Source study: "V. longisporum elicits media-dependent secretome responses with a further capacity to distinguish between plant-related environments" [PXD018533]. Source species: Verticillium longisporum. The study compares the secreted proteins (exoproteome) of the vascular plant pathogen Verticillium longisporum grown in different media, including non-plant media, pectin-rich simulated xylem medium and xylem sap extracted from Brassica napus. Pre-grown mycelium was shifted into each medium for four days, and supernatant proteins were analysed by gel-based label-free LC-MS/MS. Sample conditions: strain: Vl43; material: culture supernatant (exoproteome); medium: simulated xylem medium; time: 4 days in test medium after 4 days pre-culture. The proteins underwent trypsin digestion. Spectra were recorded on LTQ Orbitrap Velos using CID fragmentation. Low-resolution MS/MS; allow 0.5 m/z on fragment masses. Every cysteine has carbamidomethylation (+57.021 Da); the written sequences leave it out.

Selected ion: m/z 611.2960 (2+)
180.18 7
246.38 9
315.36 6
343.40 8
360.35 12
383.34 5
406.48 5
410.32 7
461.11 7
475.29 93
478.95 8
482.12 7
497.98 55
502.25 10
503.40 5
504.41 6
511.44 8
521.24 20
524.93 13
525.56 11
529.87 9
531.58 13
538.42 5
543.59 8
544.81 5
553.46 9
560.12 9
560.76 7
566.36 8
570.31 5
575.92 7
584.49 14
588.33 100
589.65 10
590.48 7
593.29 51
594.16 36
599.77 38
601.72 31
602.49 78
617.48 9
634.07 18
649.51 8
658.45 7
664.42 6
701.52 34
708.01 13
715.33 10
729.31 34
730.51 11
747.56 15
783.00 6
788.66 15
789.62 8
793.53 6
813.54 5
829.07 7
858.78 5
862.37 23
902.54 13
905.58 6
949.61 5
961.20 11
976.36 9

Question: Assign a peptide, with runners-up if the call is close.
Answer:
1. GDFNSLLDNAR | confident, 99%

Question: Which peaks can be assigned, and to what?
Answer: y2 246.38; y3 360.35; y4 475.29; y5 588.33; y6 701.52; y7 788.66; y8 902.54; y9 2+ 525.56; b5 521.24; b7 747.56; b8 862.37; b9 976.36; y5-H2O 570.31; b5-NH3 504.41; parent-H2O 2+ 602.49; y7 isotope 789.62

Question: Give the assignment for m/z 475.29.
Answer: m/z 475.29 = y4; the last 4 residues (DNAR), charge 1+.

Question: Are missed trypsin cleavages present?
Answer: No missed cleavages.

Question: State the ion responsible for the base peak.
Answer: At m/z 588.33: y5, corresponding to the last 5 residues (LDNAR), charge 1+.